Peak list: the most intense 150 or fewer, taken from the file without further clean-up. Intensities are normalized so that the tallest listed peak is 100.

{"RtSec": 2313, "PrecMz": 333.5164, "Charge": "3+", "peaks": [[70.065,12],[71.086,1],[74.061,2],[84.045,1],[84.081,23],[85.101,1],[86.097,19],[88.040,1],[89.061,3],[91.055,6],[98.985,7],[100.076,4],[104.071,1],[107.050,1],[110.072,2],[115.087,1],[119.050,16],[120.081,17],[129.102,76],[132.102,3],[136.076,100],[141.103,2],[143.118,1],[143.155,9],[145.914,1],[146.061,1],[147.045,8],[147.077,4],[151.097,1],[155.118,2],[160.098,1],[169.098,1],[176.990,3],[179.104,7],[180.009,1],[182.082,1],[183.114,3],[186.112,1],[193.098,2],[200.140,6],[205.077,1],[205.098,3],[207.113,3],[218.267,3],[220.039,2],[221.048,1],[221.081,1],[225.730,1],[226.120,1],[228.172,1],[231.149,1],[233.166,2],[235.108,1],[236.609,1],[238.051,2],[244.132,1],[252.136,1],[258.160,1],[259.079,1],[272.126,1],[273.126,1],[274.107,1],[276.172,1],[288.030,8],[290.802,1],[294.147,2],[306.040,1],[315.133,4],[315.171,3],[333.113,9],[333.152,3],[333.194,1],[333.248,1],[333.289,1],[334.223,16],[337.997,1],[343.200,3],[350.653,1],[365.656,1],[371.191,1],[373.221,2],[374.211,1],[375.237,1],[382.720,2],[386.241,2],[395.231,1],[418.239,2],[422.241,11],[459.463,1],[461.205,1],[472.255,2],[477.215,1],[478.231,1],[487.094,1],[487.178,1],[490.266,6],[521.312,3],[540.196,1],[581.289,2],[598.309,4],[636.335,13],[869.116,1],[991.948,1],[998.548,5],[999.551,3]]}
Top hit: YAKDVKFGA (confidence 99%)
Mods: none | Source protein: 60 kDa heat shock protein, mitochondrial (HSPD1, P10809) | Location: 26-34 | Observed mass: 997.527 Da
Peak assignments: imm(K-NH3) (84.081) | imm(D) (88.040) | imm(F) (120.081) | imm(Y) (136.076) | y(2) (147.077) | a(2) (207.113) | b(2) (235.108) | y(3) (294.147) | internal KFG (333.194) | internal KDV (343.200) | y(7)-NH3++ (374.211) | internal VKF (375.237) | y(7)++ (382.720) | y(8)++ (418.239) | y(4) (422.241) | b(4)-NH3 (461.205) | b(4) (478.231) | internal DVKF (490.266) | y(5) (521.312) | y(6) (636.335)

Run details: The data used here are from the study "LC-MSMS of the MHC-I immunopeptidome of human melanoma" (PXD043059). The sample material stems from Homo sapiens. Digestion protocol: none (no protease). The peptides were measured on orbitrap.